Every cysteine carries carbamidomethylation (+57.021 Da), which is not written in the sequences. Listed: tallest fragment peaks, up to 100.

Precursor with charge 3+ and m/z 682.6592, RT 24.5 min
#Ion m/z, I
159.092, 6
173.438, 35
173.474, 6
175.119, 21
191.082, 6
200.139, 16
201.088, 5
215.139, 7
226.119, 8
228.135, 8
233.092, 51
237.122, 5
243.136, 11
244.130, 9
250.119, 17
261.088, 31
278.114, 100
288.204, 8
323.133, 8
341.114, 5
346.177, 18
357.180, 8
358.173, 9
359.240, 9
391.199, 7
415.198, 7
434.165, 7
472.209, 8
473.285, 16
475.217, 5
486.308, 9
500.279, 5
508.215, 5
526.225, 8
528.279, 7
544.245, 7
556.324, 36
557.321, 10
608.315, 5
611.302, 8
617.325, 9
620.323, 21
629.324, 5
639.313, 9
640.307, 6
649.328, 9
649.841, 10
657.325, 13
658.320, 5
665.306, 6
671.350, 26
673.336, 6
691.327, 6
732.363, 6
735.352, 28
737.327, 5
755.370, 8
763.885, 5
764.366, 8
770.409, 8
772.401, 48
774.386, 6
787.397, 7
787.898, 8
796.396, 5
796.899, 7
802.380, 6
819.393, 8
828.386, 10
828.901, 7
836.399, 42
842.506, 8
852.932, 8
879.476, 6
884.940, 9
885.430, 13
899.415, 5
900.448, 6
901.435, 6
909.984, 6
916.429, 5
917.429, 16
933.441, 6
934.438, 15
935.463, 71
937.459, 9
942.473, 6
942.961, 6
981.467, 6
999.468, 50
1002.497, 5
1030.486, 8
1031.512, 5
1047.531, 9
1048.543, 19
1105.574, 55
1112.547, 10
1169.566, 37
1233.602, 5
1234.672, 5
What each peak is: y1 = 175.119; a2 = 250.119; b2-NH3 = 261.088; b2 = 278.114; y2 = 288.204; NIE internal = 357.180; NDK internal = 358.173; y3 = 359.240; b3 = 391.199; NDKG internal = 415.198; IEND internal = 472.209; y4 = 473.285; y5-CH4SO = 556.324; y5 = 620.323; y11 2+ = 649.328; y6-CH4SO = 671.350; y6 = 735.352; y7-CH4SO = 772.401; y14-CH4SO 2+ = 796.396; y14-CH4SO 2+ 13C = 796.899; y14-H2O 2+ = 819.393; y14 2+ = 828.386; y7 = 836.399; y15-CH4SO 2+ = 852.932; y15 2+ = 884.940; b8-H2O = 916.429; y16-NH3 2+ = 933.441; b8 = 934.438; y8-CH4SO = 935.463; y8 = 999.468; b9-NH3 = 1030.486; b9 = 1047.531; y9-CH4SO = 1048.543; y10-CH4SO = 1105.574; y9 = 1112.547; y10 = 1169.566
Leading candidate: YNIENDKGIYTDM[+15.9949]NAIR
Conf.: almost certain, 99%
Not ruled out: -
Mods: oxidation on M13
Chemical formula: C87H136N24O31S
Error: +1.6 ppm
Backbone bonds with an ion: 13 of 16
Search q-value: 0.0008
Species: Fusobacterium nucleatum
Precursor neutral mass: 2044.956 Da

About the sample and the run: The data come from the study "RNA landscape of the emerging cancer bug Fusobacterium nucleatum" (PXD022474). Biological source: Fusobacterium nucleatum subsp. nucleatum ATCC 23726. Experimental condition: strain: ATCC 23726. Protein cleavage by trypsin. Mass spectrometer: Orbitrap Fusion. Fragmentation method: HCD.